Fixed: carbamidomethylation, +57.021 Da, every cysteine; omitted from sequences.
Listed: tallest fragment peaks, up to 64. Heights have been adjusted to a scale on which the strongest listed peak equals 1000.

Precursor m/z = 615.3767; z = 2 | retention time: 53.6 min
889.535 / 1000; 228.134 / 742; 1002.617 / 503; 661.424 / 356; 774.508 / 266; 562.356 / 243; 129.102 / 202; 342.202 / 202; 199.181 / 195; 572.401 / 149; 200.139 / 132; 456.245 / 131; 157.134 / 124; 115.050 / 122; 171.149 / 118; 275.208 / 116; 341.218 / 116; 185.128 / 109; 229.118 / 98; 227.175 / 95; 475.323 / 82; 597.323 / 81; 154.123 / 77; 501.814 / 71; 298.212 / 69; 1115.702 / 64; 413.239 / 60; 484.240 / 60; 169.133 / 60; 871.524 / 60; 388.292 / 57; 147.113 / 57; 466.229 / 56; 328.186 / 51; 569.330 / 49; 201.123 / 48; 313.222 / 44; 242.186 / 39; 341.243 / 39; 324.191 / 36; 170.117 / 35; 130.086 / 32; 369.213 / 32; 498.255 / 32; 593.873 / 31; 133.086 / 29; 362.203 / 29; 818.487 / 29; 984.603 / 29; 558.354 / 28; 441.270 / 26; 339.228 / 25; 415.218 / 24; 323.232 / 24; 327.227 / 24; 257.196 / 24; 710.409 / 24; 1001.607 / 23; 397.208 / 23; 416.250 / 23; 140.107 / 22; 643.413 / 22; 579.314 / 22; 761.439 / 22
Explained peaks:
115.050  b1
129.102  y1-H2O
130.086  y1-NH3
147.113  y1
199.181  LI-CO internal
200.139  a2
201.123  SL internal
227.175  LI internal
228.134  b2
229.118  ID internal
242.186  LK internal
257.196  y2-H2O
275.208  y2
313.222  a3
328.186  DIV internal
341.218  b3
342.202  LID internal
388.292  y3
415.218  DIVS internal
416.250  SSLK internal
441.270  IDIV internal
456.245  b4
475.323  y4
501.814  y9 2+
558.354  y10 2+
562.356  y5
569.330  b5
643.413  y6-H2O
661.424  y6
774.508  y7
871.524  y8-H2O
889.535  y8
984.603  y9-H2O
1002.617  y9
1115.702  y10
Plausible peptides:
#1 (carb)-ALIDIVSSLKK | very likely
Mods: carbamylation on the N-terminus
Molecular formula: C55H100N14O17
Theoretical neutral mass: 1228.7391 Da
Error: -0.2 ppm
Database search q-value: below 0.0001
Source protein: Acyl-CoA 6-desaturase (Fads2, Q9Z0R9)
Position in protein: 422-432
Stretches of unproven order: none

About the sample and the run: Derived from Mus musculus. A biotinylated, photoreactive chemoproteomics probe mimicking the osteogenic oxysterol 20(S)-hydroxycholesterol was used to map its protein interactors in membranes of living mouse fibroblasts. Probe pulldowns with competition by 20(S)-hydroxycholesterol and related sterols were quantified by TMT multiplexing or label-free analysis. Sample details: strain: NIH3T3; material: cell lysate; extract: biotinylated 20(S)-hydroxycholesterol probe pulldown. enzyme=trypsin. Precursor fragmentation: HCD.